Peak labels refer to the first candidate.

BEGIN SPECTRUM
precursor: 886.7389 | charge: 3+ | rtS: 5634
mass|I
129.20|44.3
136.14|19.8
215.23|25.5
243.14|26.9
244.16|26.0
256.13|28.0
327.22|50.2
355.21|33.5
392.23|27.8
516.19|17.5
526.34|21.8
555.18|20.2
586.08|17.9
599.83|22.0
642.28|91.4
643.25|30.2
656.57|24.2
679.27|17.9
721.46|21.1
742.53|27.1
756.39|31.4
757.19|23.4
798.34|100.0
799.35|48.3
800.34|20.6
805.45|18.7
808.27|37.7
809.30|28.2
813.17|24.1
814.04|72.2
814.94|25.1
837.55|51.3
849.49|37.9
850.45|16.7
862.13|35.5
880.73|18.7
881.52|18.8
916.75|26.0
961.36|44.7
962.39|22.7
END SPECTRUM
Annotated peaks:
  798.34 y7
  642.28 y5
  814.04 b14++
  799.35 y7 isotope
  961.36 y8
  129.20 y1-H2O
  849.49 b15++
  808.27 b7
  862.13 y15++
  756.39 b13++
  643.25 y5 isotope
  392.23 y3
  656.57 b11++
  962.39 y8 isotope
  599.83 b10++
  526.34 b9++
  555.18 y4
  136.14 Y immonium
  880.73 precursor-H2O+++
  679.27 b6
  516.19 b5
Potential peptides:
1. KDSGQYEKDFLEADAYGVSYNMK (0.99)
Molecular formula: C117H172N28O41S | Theoretical neutral mass: 2657.1955 Da | Cleavages seen: 14 of 22

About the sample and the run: Proteolysis: trypsin. For these spectra the fragmentation method was HCD. Fragment m/z values are accurate only to about 0.5.